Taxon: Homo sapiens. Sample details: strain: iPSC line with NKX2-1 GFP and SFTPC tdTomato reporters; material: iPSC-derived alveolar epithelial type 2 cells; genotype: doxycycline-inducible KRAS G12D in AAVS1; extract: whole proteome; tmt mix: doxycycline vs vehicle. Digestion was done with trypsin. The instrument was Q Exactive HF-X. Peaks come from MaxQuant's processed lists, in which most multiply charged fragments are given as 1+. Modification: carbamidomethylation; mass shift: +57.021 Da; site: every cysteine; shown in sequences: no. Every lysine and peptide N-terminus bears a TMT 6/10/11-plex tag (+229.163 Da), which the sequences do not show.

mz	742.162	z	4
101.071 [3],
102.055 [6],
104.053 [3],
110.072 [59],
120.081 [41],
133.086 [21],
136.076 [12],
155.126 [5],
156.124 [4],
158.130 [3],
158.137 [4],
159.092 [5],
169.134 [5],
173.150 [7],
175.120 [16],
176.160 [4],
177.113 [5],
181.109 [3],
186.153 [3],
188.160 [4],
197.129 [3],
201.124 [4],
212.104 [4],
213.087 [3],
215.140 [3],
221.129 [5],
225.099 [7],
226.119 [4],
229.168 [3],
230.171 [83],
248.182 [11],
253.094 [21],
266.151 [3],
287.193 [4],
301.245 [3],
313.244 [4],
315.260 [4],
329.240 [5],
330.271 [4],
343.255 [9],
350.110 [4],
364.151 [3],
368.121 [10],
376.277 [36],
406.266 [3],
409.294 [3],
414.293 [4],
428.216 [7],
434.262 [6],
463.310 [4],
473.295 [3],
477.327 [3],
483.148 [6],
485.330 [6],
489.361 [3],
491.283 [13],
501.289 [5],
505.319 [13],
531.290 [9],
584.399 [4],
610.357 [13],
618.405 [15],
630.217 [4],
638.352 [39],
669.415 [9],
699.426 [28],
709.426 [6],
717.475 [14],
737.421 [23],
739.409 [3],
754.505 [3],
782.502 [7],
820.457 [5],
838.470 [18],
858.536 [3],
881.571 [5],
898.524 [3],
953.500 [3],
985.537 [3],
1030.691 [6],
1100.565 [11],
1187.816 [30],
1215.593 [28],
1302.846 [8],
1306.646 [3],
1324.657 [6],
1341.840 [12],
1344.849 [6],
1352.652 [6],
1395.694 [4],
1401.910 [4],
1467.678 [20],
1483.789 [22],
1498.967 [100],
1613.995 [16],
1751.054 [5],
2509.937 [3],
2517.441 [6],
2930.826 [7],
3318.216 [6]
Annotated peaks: 376.277 y1, 489.361 y2, 898.524 b6, 985.537 b7, 1100.565 b8, 101.071 immonium Q, 102.055 immonium E, 136.076 immonium Y, 159.092 immonium W, 230.171 intact tag
Proposed peptides:
1) NAQEILSDNVYKDDLNWLK, probability 55%
Precursor neutral mass: 2964.619 Da